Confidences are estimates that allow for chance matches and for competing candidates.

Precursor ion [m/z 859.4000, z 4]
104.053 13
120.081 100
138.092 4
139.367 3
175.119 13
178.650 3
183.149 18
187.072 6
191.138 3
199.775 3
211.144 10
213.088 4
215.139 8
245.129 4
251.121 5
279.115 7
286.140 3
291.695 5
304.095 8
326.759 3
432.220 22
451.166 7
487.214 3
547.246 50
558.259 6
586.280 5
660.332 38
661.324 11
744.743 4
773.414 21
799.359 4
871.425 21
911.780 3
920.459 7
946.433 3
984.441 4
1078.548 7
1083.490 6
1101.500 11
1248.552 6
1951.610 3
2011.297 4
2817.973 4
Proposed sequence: ETGEVKDQDVFMGDFPIMTDTGTFIIN[Deamidated]GAER [0.90]
Intensity explained: 77%
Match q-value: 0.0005
Protein's organism: Bacillus subtilis
Matched peaks:
imm. M	104.053
imm. F	120.081
y1	175.119
int PI-CO	183.149
int GE	187.072
int PI	211.144
b2-H2O	213.088
int FP	245.129
int FM-CO	251.121
int FM	279.115
int GEV	286.140
int MGD	304.095
y4	432.220
int FMGD	451.166
int KDQD	487.214
y5	547.246
int PIMTD	558.259
y6	660.332
y7	773.414
b17-NH3 2+	946.433
y10	1078.548
b10-H2O	1083.490
b10	1101.500

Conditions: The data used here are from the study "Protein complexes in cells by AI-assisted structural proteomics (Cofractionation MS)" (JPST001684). This sample is of Bacillus subtilis subsp. subtilis str. 168 origin. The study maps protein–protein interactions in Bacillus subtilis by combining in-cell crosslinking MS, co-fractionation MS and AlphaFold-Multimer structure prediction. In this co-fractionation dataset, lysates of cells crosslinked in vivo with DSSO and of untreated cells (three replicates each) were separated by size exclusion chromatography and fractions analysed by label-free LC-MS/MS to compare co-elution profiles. Recorded for this sample: strain: 168. Digestion of the proteins employed trypsin. The experiment used Q Exactive as its mass spectrometer.